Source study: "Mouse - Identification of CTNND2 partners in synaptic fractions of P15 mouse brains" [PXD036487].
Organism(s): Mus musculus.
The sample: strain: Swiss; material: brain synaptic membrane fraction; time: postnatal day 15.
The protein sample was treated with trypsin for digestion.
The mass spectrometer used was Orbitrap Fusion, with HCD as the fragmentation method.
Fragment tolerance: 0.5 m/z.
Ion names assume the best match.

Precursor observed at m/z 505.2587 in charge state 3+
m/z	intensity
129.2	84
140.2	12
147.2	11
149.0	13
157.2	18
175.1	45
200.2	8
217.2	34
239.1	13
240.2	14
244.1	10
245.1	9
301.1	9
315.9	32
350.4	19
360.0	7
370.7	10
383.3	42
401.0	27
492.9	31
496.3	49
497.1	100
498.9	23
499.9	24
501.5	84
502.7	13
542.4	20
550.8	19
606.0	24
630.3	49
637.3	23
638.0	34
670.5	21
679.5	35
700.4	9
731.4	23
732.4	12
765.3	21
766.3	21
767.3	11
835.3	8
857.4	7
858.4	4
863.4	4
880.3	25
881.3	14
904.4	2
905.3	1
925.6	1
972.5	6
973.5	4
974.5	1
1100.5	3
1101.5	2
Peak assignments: 175.1 (y1), 630.3 (y5), 315.9 (y5++), 401.0 (y7++), 857.4 (y8), 972.5 (y9), 1100.5 (y10), 550.8 (y10++), 679.5 (y12++), 157.2 (b2), 606.0 (y11-H2O++), 129.2 (a2), 670.5 (b13++ or y12-H2O++), 858.4 (y8 isotope), 973.5 (y9 isotope), 1101.5 (y10 isotope)
Call: GVEQQDGAVPEKTR (fairly confident, 90%)
Precursor error: +0.7 ppm
Bonds covered: 7 of 13
Precursor neutral mass: 1512.754 Da
Order not fixed by the main ion series: G1-V2, E3-Q4, A8-V9, P10-T13